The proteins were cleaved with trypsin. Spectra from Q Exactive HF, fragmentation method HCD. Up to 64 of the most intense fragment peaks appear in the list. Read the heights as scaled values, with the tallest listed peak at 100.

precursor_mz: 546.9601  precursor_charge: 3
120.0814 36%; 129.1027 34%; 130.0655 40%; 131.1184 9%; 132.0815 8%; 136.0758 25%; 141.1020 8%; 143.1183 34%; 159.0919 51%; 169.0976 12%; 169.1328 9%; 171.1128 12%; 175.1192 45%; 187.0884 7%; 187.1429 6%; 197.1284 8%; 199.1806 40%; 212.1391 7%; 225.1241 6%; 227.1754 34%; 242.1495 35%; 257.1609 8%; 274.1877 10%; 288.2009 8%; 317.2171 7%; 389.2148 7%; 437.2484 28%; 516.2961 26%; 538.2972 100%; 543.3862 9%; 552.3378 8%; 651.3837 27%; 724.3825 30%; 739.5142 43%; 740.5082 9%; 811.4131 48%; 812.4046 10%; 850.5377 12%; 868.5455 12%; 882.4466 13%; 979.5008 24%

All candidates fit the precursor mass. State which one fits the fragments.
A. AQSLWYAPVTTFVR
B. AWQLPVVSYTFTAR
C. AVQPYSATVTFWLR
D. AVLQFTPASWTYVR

D, which is AVLQFTPASWTYVR. Matched b and y ion counts: 2 for A, 1 for B, 3 for C and 9 for D.

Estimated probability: 99%
Interpreted peaks: 120.0814 (Imm-F); 136.0758 (Imm-Y); 141.1020 (int PA-CO); 143.1183 (a(2)); 159.0919 (Imm-W); 169.0976 (int PA); 171.1128 (b(2)); 175.1192 (y(1)); 242.1495 (int LQ); 257.1609 (y(2)-NH3); 274.1877 (y(2)); 437.2484 (y(3)); 538.2972 (y(4)); 724.3825 (y(5)); 811.4131 (y(6)); 882.4466 (y(7)); 979.5008 (y(8))